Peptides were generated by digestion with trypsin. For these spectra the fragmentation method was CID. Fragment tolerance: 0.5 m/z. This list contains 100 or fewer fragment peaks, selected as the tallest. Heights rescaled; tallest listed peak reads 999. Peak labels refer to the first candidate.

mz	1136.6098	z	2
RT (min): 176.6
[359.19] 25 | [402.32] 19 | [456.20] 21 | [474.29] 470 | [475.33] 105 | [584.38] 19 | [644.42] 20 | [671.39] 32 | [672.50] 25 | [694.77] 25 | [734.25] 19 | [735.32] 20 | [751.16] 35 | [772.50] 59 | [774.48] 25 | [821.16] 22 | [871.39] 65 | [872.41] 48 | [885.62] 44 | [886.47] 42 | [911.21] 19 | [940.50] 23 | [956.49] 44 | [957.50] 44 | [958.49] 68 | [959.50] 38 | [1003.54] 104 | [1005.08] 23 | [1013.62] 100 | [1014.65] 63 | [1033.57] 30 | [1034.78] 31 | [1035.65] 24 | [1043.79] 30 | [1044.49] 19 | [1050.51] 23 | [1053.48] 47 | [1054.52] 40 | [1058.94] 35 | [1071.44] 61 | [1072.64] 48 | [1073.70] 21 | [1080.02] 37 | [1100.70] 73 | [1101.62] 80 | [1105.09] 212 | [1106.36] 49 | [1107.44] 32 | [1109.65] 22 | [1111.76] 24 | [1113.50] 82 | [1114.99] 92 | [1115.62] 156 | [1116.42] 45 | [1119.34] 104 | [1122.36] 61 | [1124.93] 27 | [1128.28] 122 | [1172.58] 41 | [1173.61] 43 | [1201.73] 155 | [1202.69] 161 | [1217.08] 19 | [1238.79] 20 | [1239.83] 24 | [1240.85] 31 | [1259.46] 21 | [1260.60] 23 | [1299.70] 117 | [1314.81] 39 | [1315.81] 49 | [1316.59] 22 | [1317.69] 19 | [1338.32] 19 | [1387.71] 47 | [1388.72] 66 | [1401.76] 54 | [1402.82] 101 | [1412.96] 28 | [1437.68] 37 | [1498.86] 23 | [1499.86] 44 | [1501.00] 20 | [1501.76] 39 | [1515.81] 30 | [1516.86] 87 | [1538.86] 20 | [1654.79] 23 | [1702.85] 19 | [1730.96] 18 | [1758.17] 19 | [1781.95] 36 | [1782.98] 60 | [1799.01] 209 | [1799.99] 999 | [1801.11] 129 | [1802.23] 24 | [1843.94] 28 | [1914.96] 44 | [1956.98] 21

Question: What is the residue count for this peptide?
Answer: Length: 20 residues.

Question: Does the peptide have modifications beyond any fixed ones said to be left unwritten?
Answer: Yep: a TMT 6/10/11-plex tag on the N-terminus.

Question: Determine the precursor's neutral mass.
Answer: In daltons, 2271.205, from (m/z − 1.00728) × 2.

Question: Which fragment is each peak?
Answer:
474.29,b2
1799.01,y18
1201.73,y13
1299.70,b10-NH3
475.33,b2 iso1
1013.62,y11
1100.70,y12
958.49,b6
871.39,b5
1014.65,y11 iso1
1071.44,b7
772.50,y8
1401.76,y15
1387.71,b11
1053.48,b7-H2O
957.50,y19^2+
885.62,y9
1172.58,b8
1314.81,y14
959.50,b6 iso1
1781.95,y18-NH3
671.39,y7
1515.81,y16
359.19,b1
1498.86,y16-NH3
940.50,b6-H2O
456.20,b2-H2O

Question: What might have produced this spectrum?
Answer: [TMT6plex]-EDPWNSITSGALTGAILAAR (0.99)

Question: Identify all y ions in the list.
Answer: y7, y8, y9, y11, y12, y13, y14, y15, y16, y18 and y19.

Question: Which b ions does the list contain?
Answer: b1, b2, b5, b6, b7, b8 and b11.